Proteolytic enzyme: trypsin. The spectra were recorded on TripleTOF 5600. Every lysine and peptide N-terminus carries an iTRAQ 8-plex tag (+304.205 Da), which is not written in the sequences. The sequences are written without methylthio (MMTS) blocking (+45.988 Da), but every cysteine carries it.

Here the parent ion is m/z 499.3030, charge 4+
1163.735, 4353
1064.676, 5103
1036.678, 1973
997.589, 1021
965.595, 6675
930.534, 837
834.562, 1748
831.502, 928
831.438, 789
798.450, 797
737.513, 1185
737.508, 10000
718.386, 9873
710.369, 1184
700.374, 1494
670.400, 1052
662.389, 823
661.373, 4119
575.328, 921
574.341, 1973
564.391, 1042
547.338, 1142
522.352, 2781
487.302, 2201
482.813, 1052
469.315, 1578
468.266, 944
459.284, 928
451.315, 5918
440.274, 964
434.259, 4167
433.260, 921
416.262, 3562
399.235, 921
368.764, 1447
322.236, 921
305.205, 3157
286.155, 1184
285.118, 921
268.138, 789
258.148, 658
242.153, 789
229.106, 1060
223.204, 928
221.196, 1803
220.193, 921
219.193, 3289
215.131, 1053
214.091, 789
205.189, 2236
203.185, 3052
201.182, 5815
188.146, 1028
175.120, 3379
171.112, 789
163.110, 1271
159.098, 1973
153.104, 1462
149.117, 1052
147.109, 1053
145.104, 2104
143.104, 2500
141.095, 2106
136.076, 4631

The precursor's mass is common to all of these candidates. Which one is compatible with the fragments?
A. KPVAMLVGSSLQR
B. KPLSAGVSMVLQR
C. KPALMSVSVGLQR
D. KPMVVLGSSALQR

Candidate D: KPMVVLGSSALQR. Per candidate, the matched b and y ions number 4 for A, 4 for B, 4 for C and 12 for D.

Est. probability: 0.99
Fragment ions: 175.12 is y1+; 416.26 is y3+; 487.30 is y4+; 574.34 is y5+; 661.37 is y6+; 718.39 is y7+; 930.53 is y9+; 737.51 is b1+; 834.56 is b2+; 965.60 is b3+; 1064.68 is b4+; 1163.74 is b5+; 286.16 is y2-NH3+; 399.24 is y3-NH3+; 700.37 is y7-H2O+; 1036.68 is a4+